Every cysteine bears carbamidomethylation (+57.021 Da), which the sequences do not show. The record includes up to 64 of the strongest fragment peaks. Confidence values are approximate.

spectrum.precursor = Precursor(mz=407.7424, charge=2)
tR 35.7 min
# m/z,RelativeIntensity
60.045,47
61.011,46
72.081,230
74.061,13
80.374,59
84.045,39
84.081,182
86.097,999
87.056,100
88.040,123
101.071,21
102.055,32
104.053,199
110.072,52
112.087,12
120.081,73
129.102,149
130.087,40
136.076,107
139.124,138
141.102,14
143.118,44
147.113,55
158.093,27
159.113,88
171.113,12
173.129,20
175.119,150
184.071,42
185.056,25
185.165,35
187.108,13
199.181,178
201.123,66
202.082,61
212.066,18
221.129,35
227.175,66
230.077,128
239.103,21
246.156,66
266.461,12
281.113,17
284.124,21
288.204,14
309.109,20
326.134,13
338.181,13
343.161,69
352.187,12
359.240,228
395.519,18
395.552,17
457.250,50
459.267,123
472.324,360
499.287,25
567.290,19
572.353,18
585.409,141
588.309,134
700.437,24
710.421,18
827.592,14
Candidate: NDLIIAR
Confidence: 0.70
Alternatives: NDLLLAR (0.30)
Marked peaks for the leading candidate: 175.119 [y(1)] | 246.156 [y(2)] | 359.240 [y(3)] | 472.324 [y(4)] | 585.409 [y(5)] | 700.437 [y(6)] | 230.077 [b(2)] | 343.161 [b(3)] | 158.093 [y(1)-NH3] | 212.066 [b(2)-H2O] | 326.134 [b(3)-NH3] | 87.056 [a(1)] | 202.082 [a(2)] | 199.181 [LI-CO internal] | 227.175 [LI internal] | 86.097 [imm(L/I)] | 88.040 [imm(D)] | 112.087 [imm(R-NH3)]

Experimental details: The sample material stems from Schistosoma mansoni. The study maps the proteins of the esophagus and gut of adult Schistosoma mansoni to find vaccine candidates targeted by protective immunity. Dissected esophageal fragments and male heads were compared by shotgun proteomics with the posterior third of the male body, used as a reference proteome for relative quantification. The protease here was trypsin.